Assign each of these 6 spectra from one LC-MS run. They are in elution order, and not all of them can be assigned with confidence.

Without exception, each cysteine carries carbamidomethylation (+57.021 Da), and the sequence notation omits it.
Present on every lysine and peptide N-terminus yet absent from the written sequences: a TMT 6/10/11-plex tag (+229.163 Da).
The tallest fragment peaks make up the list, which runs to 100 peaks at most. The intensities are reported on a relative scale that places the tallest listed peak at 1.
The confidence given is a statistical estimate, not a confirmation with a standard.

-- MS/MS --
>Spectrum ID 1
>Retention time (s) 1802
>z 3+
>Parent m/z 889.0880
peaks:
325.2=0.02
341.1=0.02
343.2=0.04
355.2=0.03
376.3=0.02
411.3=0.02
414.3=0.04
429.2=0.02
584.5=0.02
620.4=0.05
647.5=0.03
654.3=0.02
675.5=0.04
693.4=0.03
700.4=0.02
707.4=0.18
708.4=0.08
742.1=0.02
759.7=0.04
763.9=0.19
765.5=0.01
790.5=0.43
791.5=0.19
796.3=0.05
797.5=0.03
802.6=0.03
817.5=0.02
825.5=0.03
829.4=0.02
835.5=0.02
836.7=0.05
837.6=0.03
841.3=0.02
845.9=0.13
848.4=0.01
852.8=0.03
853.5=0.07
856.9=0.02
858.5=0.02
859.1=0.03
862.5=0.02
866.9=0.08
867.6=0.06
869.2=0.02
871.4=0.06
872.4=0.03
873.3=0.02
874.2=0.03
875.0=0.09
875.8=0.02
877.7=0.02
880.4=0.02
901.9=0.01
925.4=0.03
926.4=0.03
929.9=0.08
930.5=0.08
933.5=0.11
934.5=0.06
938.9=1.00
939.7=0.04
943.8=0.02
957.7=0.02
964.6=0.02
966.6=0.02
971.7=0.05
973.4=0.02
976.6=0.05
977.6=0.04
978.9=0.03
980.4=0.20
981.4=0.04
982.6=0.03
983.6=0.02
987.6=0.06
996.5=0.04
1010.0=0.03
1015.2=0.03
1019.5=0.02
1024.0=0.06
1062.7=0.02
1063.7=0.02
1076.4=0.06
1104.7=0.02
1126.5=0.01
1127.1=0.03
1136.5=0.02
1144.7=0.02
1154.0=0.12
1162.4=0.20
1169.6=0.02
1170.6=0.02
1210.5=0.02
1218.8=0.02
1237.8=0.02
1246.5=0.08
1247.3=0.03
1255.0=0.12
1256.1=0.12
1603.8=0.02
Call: IATCN(+0.98)GEQTQNREPESPYGQR (highly likely)
PTMs: deamidation on N5; Elemental formula: C106[13C]4H174N33[15N]O41S; Precursor error: +0.8 ppm; Share of listed intensity explained: 56%; Organism: Homo sapiens
Annotation:
* 620.4 = y5
* 707.4 = y6
* 933.5 = y8
* 1062.7 = y9
* 845.9 = y14++
* 938.9 = y16++
* 1162.4 = y20++
* 414.3 = b2
* 675.5 = b4
* 790.5 = b5
* 976.6 = b7
* 1104.7 = b8
* 1603.8 = b12
* 802.6 = b12++
* 866.9 = b13++
* 980.4 = b15++
* 1154.0 = b18++
* 1246.5 = b20++
* 829.4 = b6-H2O
* 929.9 = y16-H2O++ or y16-NH3++
* 708.4 = y6 iso1
* 791.5 = b5 iso1
* 934.5 = y8 iso1
* 977.6 = b7 iso1

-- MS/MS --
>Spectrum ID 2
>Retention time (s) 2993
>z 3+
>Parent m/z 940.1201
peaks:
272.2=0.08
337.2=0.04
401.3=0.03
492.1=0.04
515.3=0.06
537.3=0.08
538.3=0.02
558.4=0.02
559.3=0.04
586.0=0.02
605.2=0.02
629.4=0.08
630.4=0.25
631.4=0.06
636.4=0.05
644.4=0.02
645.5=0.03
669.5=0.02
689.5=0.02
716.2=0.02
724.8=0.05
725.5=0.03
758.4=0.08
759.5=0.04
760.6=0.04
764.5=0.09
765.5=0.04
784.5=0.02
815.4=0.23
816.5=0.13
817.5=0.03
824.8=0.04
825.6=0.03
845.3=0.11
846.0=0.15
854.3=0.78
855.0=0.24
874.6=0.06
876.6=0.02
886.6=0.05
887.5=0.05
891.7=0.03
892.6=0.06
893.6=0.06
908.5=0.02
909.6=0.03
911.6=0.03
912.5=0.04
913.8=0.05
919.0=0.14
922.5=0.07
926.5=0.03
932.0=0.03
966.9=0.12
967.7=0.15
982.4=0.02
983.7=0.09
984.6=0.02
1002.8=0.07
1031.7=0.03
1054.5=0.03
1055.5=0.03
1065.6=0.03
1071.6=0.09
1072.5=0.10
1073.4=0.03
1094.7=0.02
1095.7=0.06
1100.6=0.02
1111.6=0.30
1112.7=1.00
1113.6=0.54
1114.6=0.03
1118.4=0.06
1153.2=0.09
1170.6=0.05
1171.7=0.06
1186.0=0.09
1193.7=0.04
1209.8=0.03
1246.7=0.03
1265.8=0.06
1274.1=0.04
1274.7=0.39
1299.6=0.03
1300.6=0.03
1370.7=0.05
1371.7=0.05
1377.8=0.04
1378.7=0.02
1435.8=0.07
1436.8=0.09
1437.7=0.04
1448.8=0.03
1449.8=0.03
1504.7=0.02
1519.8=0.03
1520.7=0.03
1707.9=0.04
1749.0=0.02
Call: AQ(+0.98)EAPGQAEPPAAAEVQGAGNENEPR (more likely than not); or AQEAPGQ(+0.98)AEPPAAAEVQGAGNENEPR (less likely)
The fragments leave the site open.
Organism: Homo sapiens
Annotation under the best match:
* 272.2 = y2
* 401.3 = y3
* 515.3 = y4
* 644.4 = y5
* 758.4 = y6
* 815.4 = y7
* 886.6 = y8
* 1071.6 = y10
* 1170.6 = y11
* 1299.6 = y12
* 1370.7 = y13
* 854.3 = y17++
* 559.3 = b3
* 630.4 = b4
* 784.5 = b6
* 912.5 = b7
* 983.7 = b8
* 1112.7 = b9
* 1377.8 = b12
* 1448.8 = b13
* 1519.8 = b14
* 874.6 = b16++
* 966.9 = b18++
* 926.5 = y9-NH3
* 1054.5 = y10-NH3
* 1186.0 = y24-H2O++
* 845.3 = y17-H2O++ or y17-NH3++
* 631.4 = b4 iso1
* 759.5 = y6 iso1
* 816.5 = y7 iso1
* 984.6 = b8 iso1
* 1113.6 = b9 iso1
* 1371.7 = y13 iso1
* 1378.7 = b12 iso1
* 1449.8 = b13 iso1
* 1520.7 = b14 iso1

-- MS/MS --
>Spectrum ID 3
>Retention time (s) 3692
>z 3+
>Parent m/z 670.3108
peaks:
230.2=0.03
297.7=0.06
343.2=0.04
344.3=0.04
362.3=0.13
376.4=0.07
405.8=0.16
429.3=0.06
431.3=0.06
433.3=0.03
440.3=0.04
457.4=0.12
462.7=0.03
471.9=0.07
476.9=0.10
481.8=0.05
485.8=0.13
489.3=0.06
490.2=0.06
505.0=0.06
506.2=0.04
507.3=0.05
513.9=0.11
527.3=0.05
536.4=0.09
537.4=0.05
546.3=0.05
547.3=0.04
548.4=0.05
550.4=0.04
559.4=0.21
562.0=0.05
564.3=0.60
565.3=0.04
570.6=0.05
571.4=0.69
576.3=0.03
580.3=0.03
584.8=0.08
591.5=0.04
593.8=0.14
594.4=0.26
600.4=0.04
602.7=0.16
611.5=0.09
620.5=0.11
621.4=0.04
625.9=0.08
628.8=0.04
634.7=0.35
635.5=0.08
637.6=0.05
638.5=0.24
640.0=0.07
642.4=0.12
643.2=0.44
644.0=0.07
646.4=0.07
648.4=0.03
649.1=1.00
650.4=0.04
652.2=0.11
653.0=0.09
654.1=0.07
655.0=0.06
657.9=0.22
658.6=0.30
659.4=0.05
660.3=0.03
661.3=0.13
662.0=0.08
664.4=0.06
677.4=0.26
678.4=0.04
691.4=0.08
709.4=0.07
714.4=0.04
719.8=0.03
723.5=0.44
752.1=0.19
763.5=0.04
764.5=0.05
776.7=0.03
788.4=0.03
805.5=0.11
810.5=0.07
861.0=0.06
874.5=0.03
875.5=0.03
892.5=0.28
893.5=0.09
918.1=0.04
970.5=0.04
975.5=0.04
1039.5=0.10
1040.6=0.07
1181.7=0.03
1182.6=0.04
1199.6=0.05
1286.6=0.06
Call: NIHESCM(+15.99)SQIGW(+31.99)NR (highly likely)
PTMs: oxidation on M7 and dioxidation on W12; Elemental formula: C79[13C]4H130N25[15N]O28S2; Precursor error: +0.6 ppm; Share of listed intensity explained: 40%; Organism: Homo sapiens
Annotation:
* 507.3 = y3
* 564.3 = y4
* 677.4 = y5
* 805.5 = y6
* 892.5 = y7
* 1039.5 = y8
* 1199.6 = y9
* 600.4 = y9++
* 1286.6 = y10
* 457.4 = b2
* 594.4 = b3
* 362.3 = b4++
* 810.5 = b5
* 405.8 = b5++
* 970.5 = b6
* 485.8 = b6++
* 559.4 = b7++
* 602.7 = b8++
* 752.1 = b11++
* 861.0 = b12++
* 918.1 = b13++
* 489.3 = y3-H2O
* 490.2 = y3-NH3
* 546.3 = y4-H2O
* 788.4 = y6-NH3
* 440.3 = b2-NH3
* 593.8 = b8-H2O++
* 657.9 = b9-H2O++
* 723.5 = b4 or b10++
* 565.3 = y4 iso1
* 678.4 = y5 iso1
* 893.5 = y7 iso1
* 1040.6 = y8 iso1

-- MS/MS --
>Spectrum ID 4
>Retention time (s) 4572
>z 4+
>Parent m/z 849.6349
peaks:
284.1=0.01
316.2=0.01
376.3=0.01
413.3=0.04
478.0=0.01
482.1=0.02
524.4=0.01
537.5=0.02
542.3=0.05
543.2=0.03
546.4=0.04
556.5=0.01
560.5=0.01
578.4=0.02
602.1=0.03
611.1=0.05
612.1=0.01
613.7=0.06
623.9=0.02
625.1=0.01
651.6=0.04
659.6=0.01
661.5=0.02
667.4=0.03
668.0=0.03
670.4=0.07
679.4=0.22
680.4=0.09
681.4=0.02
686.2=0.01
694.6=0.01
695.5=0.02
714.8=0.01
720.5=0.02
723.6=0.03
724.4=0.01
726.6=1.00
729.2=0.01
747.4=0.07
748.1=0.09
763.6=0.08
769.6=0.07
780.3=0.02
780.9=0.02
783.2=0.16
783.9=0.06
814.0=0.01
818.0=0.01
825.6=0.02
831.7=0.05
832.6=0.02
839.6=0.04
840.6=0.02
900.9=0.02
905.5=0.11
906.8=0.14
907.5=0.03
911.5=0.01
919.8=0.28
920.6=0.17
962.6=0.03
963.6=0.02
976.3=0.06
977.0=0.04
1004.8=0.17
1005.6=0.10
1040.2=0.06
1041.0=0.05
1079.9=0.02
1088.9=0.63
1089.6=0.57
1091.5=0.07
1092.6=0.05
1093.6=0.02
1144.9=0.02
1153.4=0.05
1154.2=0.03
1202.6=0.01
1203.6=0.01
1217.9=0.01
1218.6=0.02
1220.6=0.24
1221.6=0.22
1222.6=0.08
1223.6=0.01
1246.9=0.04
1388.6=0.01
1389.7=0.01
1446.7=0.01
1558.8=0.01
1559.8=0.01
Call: STCTPEGEEPAGICLACSYECHGSHK (almost certain)
PTMs: only the fixed ones; Elemental formula: C134[13C]8H221N37[15N]2O49S4; Precursor error: +0.4 ppm; Share of listed intensity explained: 41%; Organism: Homo sapiens; Peptide ends: one end was not made by the enzyme
Annotation:
* 542.3 = y7++
* 623.9 = y8++
* 667.4 = y9++
* 747.4 = y10++
* 783.2 = y11++
* 839.6 = y12++
* 919.8 = y13++
* 976.3 = y14++
* 1004.8 = y15++
* 1040.2 = y16++
* 1088.9 = y17++
* 1153.4 = y18++
* 906.8 = y22+++
* 578.4 = b3
* 679.4 = b4
* 905.5 = b6
* 962.6 = b7
* 1091.5 = b8
* 1220.6 = b9
* 661.5 = b4-H2O
* 680.4 = b4 iso1
* 963.6 = b7 iso1
* 1092.6 = b8 iso1

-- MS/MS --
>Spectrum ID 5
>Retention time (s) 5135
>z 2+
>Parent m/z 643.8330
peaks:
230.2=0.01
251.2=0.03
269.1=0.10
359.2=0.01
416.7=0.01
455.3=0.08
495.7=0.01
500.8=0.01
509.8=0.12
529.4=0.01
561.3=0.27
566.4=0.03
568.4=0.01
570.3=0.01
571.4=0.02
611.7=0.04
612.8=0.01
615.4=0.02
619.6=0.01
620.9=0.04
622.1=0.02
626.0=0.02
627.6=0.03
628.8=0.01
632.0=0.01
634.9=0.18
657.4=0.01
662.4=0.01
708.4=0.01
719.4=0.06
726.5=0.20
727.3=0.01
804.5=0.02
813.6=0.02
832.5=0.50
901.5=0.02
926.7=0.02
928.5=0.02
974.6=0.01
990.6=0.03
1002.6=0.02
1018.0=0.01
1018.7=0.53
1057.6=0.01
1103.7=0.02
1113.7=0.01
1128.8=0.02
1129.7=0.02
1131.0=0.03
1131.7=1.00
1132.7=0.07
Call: ESDTGLWLH (almost certain)
PTMs: only the fixed ones; Elemental formula: C55[13C]4H88N13[15N]O18; Precursor error: +0.7 ppm; Share of listed intensity explained: 82%; Organism: Homo sapiens; Peptide ends: one end was not made by the enzyme
Annotation:
* 269.1 = y2
* 455.3 = y3
* 726.5 = y6
* 561.3 = b3
* 662.4 = b4
* 719.4 = b5
* 832.5 = b6
* 1018.7 = b7
* 1131.7 = b8
* 251.2 = y2-H2O
* 804.5 = a6
* 990.6 = a7
* 1103.7 = a8
* 634.9 = precursor-H2O++
* 727.3 = y6 iso1
* 1132.7 = b8 iso1

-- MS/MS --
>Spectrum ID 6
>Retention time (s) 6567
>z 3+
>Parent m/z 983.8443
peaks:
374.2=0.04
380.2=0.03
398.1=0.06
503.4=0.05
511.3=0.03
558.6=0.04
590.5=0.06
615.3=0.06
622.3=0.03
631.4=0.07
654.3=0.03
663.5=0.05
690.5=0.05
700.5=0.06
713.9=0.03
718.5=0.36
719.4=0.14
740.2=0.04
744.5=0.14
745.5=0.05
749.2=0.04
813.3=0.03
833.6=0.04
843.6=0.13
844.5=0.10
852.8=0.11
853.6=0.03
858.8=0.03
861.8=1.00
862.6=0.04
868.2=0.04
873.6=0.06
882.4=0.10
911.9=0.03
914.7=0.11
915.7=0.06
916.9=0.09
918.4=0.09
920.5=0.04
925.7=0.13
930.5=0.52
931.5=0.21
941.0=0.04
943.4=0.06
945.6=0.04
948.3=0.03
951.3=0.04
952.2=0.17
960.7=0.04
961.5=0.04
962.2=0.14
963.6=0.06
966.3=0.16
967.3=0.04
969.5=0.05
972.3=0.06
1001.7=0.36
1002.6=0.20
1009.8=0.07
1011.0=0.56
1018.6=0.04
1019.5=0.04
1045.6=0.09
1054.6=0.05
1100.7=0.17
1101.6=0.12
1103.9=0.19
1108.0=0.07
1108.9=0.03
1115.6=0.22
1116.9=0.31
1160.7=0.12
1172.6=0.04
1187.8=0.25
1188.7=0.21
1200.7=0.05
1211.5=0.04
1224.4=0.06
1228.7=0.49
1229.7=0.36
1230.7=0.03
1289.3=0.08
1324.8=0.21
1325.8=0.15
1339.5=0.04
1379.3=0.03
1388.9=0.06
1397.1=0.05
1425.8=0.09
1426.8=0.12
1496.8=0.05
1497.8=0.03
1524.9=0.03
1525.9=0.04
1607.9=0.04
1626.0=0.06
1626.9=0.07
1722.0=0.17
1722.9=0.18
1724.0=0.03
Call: TGTTQPN(+0.98)GQIPQATHSVSAVLQEAQR (highly likely)
PTMs: deamidation on N7; Elemental formula: C121[13C]4H206N37[15N]O44; Precursor error: -1.5 ppm; Share of listed intensity explained: 73%; Organism: Homo sapiens
Annotation:
* 374.2 = y3
* 503.4 = y4
* 631.4 = y5
* 744.5 = y6
* 843.6 = y7
* 914.7 = y8
* 1001.7 = y9
* 1100.7 = y10
* 1187.8 = y11
* 1324.8 = y12
* 1425.8 = y13
* 1496.8 = y14
* 749.2 = y14++
* 1722.0 = y16
* 861.8 = y16++
* 918.4 = y17++
* 1011.0 = y19++
* 1116.9 = y21++
* 590.5 = b4
* 718.5 = b5
* 930.5 = b7
* 1115.6 = b9
* 1228.7 = b10
* 1524.9 = b13
* 1626.0 = b14
* 882.4 = b15++
* 925.7 = b16++
* 1018.6 = b18++
* 1103.9 = b20++
* 1224.4 = b22++
* 700.5 = b5-H2O
* 966.3 = b17-H2O++
* 690.5 = a5
* 1200.7 = a10
* 719.4 = b5 iso1
* 745.5 = y6 iso1
* 915.7 = y8 iso1
* 931.5 = b7 iso1
* 1002.6 = y9 iso1
* 1101.6 = y10 iso1
* 1188.7 = y11 iso1
* 1229.7 = b10 iso1
* 1497.8 = y14 iso1
* 1525.9 = b13 iso1
* 1626.9 = b14 iso1
* 1722.9 = y16 iso1

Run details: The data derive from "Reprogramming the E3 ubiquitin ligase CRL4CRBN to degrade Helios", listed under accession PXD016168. The sample is from Homo sapiens. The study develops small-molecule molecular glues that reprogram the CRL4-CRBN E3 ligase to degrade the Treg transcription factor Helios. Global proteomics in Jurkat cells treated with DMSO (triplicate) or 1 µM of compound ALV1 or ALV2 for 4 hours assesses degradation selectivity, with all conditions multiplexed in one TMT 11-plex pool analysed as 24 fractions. Sample conditions: run type: fraction series; strain: Jurkat; material: cells; health: T-cell acute lymphoblastic leukemia cell line; time: 4 hours; tmt channels: vehicle (DMSO) x3, ALV1 1 µM, ALV2 1 µM; fraction: 13. The peptides result from digestion with trypsin. Instrument used: Orbitrap Fusion Lumos. Fragmentation used: CID. Fragments were measured at unit resolution, so match them within 0.5 m/z.